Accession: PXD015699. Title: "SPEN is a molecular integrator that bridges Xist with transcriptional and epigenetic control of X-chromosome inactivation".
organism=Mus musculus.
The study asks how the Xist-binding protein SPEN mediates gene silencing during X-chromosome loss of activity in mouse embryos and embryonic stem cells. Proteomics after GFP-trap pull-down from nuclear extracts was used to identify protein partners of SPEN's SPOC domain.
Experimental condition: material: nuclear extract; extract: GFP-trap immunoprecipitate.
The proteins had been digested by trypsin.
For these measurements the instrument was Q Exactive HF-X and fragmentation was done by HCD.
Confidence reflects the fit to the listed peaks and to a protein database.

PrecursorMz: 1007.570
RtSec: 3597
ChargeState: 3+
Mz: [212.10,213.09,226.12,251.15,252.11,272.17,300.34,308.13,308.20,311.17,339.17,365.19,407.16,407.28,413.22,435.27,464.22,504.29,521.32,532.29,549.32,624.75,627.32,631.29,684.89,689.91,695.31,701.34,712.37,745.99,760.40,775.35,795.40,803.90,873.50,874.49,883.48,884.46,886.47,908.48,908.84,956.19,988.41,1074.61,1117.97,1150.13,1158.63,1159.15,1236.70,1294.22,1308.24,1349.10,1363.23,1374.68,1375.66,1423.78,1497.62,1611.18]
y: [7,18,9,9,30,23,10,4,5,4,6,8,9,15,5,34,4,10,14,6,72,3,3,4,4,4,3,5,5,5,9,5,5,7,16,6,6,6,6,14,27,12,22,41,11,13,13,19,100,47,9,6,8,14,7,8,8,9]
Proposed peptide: LAIHNPNLPATLPVNSPTLPPVRYNRR
How sure: 90%
Modifications: none; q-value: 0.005; Protein: Krueppel-like factor 5 (Klf5, Q9Z0Z7); Organism: Mus musculus; Precursor neutral mass: 3019.688 Da
Assignments: y22++ 1236.70, b5 549.32, y19++ 1074.61, b4 435.27, b8 873.50, a4 407.28, a5 521.32, b7 760.40, b26++ 1423.78, IHN internal 365.19, y15-H2O++ 874.49, b5-NH3 532.29, y15++ 883.48, LPP internal 308.20, y11++ 684.89, PVN internal 311.17